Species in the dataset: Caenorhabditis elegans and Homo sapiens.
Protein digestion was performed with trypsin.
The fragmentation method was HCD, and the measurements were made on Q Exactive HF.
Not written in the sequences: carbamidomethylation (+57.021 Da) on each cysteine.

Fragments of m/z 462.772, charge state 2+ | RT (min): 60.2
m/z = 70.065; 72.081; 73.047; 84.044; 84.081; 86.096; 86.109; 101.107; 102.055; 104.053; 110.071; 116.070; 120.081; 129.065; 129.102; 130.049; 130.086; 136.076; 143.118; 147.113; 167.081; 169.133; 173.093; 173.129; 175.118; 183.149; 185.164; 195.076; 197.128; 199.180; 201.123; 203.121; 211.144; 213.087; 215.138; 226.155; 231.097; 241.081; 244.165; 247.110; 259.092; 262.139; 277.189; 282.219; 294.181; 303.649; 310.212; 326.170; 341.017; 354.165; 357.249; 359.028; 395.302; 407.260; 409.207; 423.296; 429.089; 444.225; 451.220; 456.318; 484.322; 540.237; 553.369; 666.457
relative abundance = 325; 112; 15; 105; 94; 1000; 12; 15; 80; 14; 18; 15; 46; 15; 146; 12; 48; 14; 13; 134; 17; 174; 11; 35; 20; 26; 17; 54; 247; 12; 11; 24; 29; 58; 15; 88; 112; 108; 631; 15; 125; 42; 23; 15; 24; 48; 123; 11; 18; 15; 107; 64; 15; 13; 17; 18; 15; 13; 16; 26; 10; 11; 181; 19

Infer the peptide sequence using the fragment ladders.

A precursor at m/z 462.772 with charge 2+ means a neutral mass of 923.529 Da.

From a start of water plus a proton (19.018), the y ions read from the C-terminal end:
y1 147.113: +128.095 = K
y2 244.165: +97.052 = P
y3 357.249: +113.084 = L/I
y4 456.318: +99.069 = V
y5 553.369: +97.051 = P
y6 666.457: +113.088 = L/I
Beyond the last y ion, up to the whole peptide (MH+): 258.08 = possibly E + E

Sequence with mass gaps: [258.08 Da]LPVLPK. L stands for leucine or isoleucine, which have the same mass.

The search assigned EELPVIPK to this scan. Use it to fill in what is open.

EE weighs 258.085, for the gap of 258.08.
Whole peptide: calculated 923.533 Da, measured 923.529.

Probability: 99%
What each peak is: 70.065 is immonium P, 72.081 is immonium V, 84.044 is immonium E-H2O, 84.081 is immonium K-NH3, 86.096 is immonium L/I, 101.107 is immonium K, 102.055 is a1, 129.102 is y1-H2O, 130.086 is y1-NH3, 147.113 is y1, 169.133 is internal PV-CO, 183.149 is internal LP-CO, 197.128 is internal PV, 211.144 is internal LP, 226.155 is y2-H2O, 231.097 is a2, 241.081 is b2-H2O, 244.165 is y2, 259.092 is b2, 277.189 is y5(2+), 310.212 is internal LPV, 354.165 is b3-H2O, 357.249 is y3, 423.296 is internal LPVI, 451.220 is b4-H2O, 456.318 is y4, 553.369 is y5, 666.457 is y6